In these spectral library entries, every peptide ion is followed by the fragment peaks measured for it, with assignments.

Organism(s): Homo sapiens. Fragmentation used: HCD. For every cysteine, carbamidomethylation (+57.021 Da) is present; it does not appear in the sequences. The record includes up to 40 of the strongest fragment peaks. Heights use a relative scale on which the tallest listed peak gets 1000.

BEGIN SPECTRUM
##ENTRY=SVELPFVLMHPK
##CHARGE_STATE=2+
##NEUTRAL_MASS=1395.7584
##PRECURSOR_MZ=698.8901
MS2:
110.0716 | 48 [H immonium]
120.0812 | 160 [F immonium]
129.1032 | 121 [y(1)-H2O]
136.0762 | 169
147.1130 | 63 [y(1)]
159.1136 | 580 [a(2)]
169.0983 | 54 [b(2)-H2O]
187.1085 | 695 [b(2)]
197.1297 | 53
201.1242 | 54 [int. VE-CO]
215.1394 | 73
217.1343 | 74 [int. PF-CO]
229.1194 | 59 [int. VE]
230.0777 | 306
239.0950 | 54
244.1672 | 141 [y(2)]
245.1294 | 175 [int. PF]
284.0105 | 203
301.1523 | 182
313.0257 | 215
316.1513 | 810 [b(3)]
344.1983 | 140 [int. PFV]
345.2060 | 49
381.2248 | 132 [y(3)]
429.2348 | 52 [b(4)]
457.2832 | 80 [int. LPFV]
482.3115 | 59
484.7757 | 285 [y(8)++]
512.2596 | 54 [y(4)]
541.3162 | 75 [y(9)++]
588.3229 | 66 [int. PFVLM]
625.3525 | 181 [y(5)]
679.3280 | 56
724.4194 | 71 [y(6)]
725.3809 | 316 [int. PFVLMH]
814.4335 | 53
871.4797 | 64 [y(7)]
968.5384 | 1000 [y(8)]
1081.6165 | 177 [y(9)]
1210.6694 | 145 [y(10)]
END SPECTRUM
Est. probability: 99%